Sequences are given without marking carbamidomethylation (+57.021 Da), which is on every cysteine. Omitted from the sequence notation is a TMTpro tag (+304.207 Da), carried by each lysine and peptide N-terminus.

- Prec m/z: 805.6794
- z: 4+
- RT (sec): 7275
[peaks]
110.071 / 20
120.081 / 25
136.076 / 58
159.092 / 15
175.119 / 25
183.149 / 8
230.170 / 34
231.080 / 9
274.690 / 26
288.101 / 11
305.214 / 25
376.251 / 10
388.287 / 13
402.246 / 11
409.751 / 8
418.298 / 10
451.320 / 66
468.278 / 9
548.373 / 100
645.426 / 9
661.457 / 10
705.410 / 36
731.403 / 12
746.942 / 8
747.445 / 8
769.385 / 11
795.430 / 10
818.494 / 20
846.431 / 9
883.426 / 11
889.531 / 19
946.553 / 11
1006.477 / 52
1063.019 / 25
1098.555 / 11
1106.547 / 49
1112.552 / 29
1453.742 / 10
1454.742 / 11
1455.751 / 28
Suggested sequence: YWDNVEAFQARPDDLVIATYPK
How sure: 90%
Formula: C137[13C]14H225N31[15N]4O42 | Precursor error: -0.4 ppm | Intensity explained: 52% | Bond coverage: 8 of 21 | Organism: Homo sapiens | Precursor neutral mass: 3218.688 Da
Matched peaks: 451.320 [y1 +K], 548.373 [y2 +P], 274.690 [y2(2+)], 468.278 [b1 +Y], 769.385 [b3 +WD], 883.426 [b4 +N], 1006.477 [b14(2+)], 1063.019 [b15(2+) +L], 1112.552 [b16(2+) +V], 120.081 [imm(F)], 136.076 [imm(Y)], 159.092 [imm(W)], 305.214 [cleaved tag]

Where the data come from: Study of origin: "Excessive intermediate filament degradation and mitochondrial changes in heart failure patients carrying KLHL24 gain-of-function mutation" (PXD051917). Origin (species): Homo sapiens. The sample was digested using trypsin. How were the spectra acquired? On Orbitrap Exploris 480, using HCD.